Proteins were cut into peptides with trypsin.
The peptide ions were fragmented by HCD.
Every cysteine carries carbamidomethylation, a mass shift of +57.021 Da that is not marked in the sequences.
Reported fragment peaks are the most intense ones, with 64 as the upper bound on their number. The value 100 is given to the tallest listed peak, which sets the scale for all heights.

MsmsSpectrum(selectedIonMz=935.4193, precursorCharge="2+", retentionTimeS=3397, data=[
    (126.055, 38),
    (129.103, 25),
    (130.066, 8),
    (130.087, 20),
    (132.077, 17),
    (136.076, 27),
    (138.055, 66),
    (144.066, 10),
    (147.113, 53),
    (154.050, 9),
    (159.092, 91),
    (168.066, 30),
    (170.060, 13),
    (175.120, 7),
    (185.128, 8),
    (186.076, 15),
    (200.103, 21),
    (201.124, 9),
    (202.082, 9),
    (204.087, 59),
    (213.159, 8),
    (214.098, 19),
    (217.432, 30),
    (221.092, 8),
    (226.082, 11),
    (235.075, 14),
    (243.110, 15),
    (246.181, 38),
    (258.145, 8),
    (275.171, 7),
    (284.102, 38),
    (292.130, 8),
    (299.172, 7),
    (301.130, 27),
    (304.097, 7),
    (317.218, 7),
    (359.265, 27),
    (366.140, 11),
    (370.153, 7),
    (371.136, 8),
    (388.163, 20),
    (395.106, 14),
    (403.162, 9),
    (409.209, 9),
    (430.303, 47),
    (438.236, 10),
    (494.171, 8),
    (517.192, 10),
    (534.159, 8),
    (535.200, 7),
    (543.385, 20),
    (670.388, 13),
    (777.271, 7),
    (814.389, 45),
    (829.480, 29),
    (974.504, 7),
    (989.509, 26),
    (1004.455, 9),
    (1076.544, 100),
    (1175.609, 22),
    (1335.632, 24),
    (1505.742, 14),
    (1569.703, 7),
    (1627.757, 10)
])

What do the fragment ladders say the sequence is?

The precursor sits at m/z 935.4193 with charge 2+, so the neutral mass is 1868.824 Da.

y ladder, starting at 19.018 for water plus a proton, read from the C-terminus:
y1 147.113: +128.095 = K
y2 246.181: +99.068 = V
y3 359.265: +113.084 = L/I
y4 430.303: +71.038 = A
y5 543.385: +113.082 = L/I
y ion 829.480: +286.095 = a stretch of undetermined residues
y ion 989.509: +160.029 = C(+57.02)
y ion 1076.544: +87.035 = S
y ion 1175.609: +99.065 = V
y ion 1335.632: +160.023 = C(+57.02)
y ion 1569.703: +234.071 = maybe M(+15.99) + S; order not shown
Taking the last y ion from MH+ leaves 300.13 = maybe H + Y, or N + W; order not shown

b series, reading in from the N-terminus, initial value a proton (1.007):
b2 301.130: +300.123 = maybe H + Y, or N + W; order not shown
b3 388.163: +87.033 = S
b4 535.200: +147.037 = M(+15.99)

Combined: {300.123}SM[Oxidation]CVSC{286.095}LALVK. These steps give only the mass of each gap. L is written for L/I.

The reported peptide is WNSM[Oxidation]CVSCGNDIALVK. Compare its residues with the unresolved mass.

- WN: calculated 300.122, observed 300.123
- GND: calculated 286.091, observed 286.095
Peptide mass: 1868.822 Da (calculated).

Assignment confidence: 0.99
Peak assignments: 147.113 [y1]; 246.181 [y2]; 359.265 [y3]; 430.303 [y4]; 543.385 [y5]; 829.480 [y8]; 989.509 [y9]; 1076.544 [y10]; 1175.609 [y11]; 1335.632 [y12]; 1569.703 [y14]; 301.130 [b2]; 388.163 [b3]; 535.200 [b4]; 129.103 [y1-H2O]; 130.087 [y1-NH3]; 284.102 [b2-NH3]; 370.153 [b3-H2O]; 371.136 [b3-NH3]; 517.192 [b4-H2O]; 777.271 [b6-NH3]; 185.128 [int IA]; 202.082 [int NS]; 213.159 [int LV]; 235.075 [int SM[Oxidation]]; 395.106 [int SM[Oxidation]C]; 494.171 [int SM[Oxidation]CV]; 159.092 [imm(W)]